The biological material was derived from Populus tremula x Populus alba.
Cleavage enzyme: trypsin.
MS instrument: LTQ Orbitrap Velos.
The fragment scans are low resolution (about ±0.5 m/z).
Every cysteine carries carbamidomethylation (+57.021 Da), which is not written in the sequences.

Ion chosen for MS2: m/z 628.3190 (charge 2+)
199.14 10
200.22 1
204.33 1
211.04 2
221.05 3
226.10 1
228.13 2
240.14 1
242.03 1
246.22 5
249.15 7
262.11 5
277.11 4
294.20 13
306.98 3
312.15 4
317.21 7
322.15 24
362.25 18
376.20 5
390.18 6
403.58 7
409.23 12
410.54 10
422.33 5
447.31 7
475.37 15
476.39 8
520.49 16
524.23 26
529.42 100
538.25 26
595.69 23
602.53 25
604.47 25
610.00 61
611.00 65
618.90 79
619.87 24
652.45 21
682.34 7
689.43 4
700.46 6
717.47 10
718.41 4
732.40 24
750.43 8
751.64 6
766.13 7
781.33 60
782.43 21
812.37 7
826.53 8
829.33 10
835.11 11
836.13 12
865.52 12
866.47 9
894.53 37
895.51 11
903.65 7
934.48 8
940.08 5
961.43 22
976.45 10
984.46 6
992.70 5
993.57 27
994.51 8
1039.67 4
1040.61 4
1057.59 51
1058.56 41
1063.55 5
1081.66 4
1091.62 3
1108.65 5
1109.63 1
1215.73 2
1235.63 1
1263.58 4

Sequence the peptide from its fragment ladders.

With a charge of 2+, the precursor at m/z 628.3190 amounts to 1254.623 Da as a neutral molecule.

y series (read from the C-terminus; start 19.018, water plus a proton):
y2 322.15: +303.13 = a gap that could be F + R, or M(+15.99) + R
y4 524.23: +202.08 = a gap that could be A + M, or D + S, or T + T
y5 652.45: +128.22 = K/Q
y6 781.33: +128.88 = E
y7 894.53: +113.20 = L/I
y8 1057.59: +163.06 = Y
Spacing between the final y ion and MH+: 198.04 = a gap that could be P + T, or V + V

The b series is read from the N-terminus and starts from a proton (1.007):
b2 199.14: +198.13 = a gap that could be P + T, or V + V
b3 362.25: +163.11 = Y
b4 475.37: +113.12 = L/I
b5 604.47: +129.10 = E
b6 732.40: +127.93 = K/Q
b8 934.48: +202.08 = a gap that could be A + M, or D + S, or T + T
b9 1081.66: +147.18 = F
Gap from the last b ion to MH+ - H2O: 155.96 = R

Together the steps give (198.13 Da)YLE(K/Q)(202.08 Da)FR, with each open stretch written as its mass. I and L are not distinguished.

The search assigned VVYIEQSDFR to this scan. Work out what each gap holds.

VV accounts for the 198.13 gap (calc. 198.137).
SD accounts for the 202.08 gap (calc. 202.059).
Calculated mass 1254.624 Da; observed 1254.623 Da.

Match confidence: 0.98
Labelled peaks:
| m/z | ion |
|---|---|
| 199.14 | b2 |
| 322.15 | y2 |
| 362.25 | b3 |
| 447.31 | a4 |
| 475.37 | b4 |
| 520.49 | y8-H2O 2+ |
| 524.23 | y4 |
| 529.42 | y8 2+ |
| 604.47 | b5 |
| 618.90 | prec-H2O 2+ |
| 652.45 | y5 |
| 732.40 | b6 |
| 781.33 | y6 |
| 782.43 | y6 isotope |
| 894.53 | y7 |
| 895.51 | y7 isotope |
| 934.48 | b8 |
| 1039.67 | y8-H2O |
| 1040.61 | y8-NH3 |
| 1057.59 | y8 |
| 1058.56 | y8 isotope |
| 1063.55 | b9-H2O |
| 1081.66 | b9 |